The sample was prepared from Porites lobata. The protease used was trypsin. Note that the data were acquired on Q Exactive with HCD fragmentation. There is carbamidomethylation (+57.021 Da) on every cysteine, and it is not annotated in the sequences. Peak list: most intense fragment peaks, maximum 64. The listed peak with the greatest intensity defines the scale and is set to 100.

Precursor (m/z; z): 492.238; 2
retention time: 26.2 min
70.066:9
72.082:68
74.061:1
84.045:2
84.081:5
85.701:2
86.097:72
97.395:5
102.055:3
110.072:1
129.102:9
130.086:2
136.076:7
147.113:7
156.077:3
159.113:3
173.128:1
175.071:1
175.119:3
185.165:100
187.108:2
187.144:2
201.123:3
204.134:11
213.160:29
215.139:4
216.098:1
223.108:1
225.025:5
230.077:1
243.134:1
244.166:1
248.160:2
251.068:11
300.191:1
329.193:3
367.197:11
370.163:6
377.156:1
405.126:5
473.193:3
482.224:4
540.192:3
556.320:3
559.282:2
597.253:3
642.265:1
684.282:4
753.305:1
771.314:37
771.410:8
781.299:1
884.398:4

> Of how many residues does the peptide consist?
9 residues.

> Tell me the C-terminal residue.
Lysine, symbol K.

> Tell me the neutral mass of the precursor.
That works out to 982.461 Da: (m/z − 1.00728) × 2.

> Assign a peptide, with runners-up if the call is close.
VLSSDDYGK
Chance of being right: 0.99

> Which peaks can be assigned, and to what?
72.082	immonium V
84.081	immonium K-NH3
86.097	immonium L/I
129.102	y1-H2O
130.086	y1-NH3
136.076	immonium Y
147.113	y1
173.128	int LS-CO
175.071	int SS
185.165	a2
187.108	y2-NH3
201.123	int LS
204.134	y2
213.160	b2
300.191	b3
367.197	y3
377.156	y7-H2O 2+
405.126	int SSDD
482.224	y4
597.253	y5
684.282	y6
753.305	y7-H2O
771.314	y7
884.398	y8

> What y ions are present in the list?
y1, y2, y3, y4, y5, y6, y7 and y8.

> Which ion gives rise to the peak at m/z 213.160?
m/z 213.160 is assigned as b2, that is, the first 2 residues (VL), charge 1+.

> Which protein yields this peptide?
Spectrin alpha chain (PLOB_00023024, A0ABN8NM60), residues 280 to 288.

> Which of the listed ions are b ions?
b2 and b3.